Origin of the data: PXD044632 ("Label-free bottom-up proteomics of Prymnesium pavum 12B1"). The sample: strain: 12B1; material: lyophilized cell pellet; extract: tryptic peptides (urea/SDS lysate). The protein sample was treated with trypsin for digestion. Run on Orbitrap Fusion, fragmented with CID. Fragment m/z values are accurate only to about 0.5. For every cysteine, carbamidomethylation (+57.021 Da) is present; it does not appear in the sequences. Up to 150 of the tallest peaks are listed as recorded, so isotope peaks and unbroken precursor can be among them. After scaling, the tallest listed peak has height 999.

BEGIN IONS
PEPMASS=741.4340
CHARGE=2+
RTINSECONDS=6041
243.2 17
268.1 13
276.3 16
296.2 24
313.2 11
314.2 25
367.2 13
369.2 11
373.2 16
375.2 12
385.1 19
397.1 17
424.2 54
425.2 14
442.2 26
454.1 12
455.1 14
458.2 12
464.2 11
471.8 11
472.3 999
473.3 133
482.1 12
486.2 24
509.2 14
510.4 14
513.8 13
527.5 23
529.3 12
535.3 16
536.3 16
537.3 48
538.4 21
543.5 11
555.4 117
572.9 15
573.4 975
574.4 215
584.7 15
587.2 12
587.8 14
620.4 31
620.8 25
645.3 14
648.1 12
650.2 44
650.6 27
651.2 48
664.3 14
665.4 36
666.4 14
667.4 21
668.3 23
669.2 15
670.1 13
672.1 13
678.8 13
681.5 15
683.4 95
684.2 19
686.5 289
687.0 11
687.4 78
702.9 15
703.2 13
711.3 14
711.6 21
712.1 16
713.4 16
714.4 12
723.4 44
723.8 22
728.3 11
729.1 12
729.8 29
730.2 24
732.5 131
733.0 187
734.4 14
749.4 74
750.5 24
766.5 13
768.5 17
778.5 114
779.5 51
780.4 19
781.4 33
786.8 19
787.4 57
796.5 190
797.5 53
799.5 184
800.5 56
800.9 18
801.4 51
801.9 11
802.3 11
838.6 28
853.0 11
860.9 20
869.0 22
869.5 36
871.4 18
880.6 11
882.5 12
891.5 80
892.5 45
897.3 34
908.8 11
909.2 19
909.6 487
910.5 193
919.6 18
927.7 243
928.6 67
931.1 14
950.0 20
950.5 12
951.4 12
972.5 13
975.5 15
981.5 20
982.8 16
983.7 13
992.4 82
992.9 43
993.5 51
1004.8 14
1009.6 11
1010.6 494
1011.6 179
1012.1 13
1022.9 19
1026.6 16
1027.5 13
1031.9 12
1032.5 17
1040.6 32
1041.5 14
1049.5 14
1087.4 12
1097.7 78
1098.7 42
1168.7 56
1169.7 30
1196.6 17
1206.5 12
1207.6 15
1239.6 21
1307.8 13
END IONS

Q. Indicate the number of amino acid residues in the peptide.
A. Number of residues: 14.

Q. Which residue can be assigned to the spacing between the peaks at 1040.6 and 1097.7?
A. Between the peaks lies a gap of 57.1, matching glycine (G), for which the residue mass is 57.0.

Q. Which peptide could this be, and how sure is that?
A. ELAAGLQLLTPVTR, 99%

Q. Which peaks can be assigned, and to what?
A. b3-H2O = 296.2; b3 = 314.2; b5-H2O = 424.2; b5-H2O 13C = 425.2; b5 = 442.2; y4 = 472.3; y4 13C = 473.3; b6-H2O = 537.3; b6-H2O 13C = 538.4; b6 = 555.4; y5 = 573.4; y5 13C = 574.4; y12++ = 620.4; b7-H2O = 665.4; b7 = 683.4; b7 13C = 684.2; y6 = 686.5; p-H2O++ = 732.5; b8-H2O = 778.5; b8 = 796.5; b8 13C = 797.5; y7 = 799.5; y7 13C = 800.5; b9-H2O = 891.5; b9 = 909.6; b9 13C = 910.5; y8 = 927.7; y8 13C = 928.6; b10 = 1010.6; b10 13C = 1011.6; y9 = 1040.6; y9 13C = 1041.5; y10 = 1097.7; y10 13C = 1098.7; y11 = 1168.7; y11 13C = 1169.7

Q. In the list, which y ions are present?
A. y4, y5, y6, y7, y8, y9, y10, y11 and y12.

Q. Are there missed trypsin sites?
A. No site was missed.

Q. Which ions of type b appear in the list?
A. b3, b5, b6, b7, b8, b9 and b10.

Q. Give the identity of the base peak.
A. At m/z 472.3 the ion is y4, which denotes the last 4 residues (PVTR), charge 1+.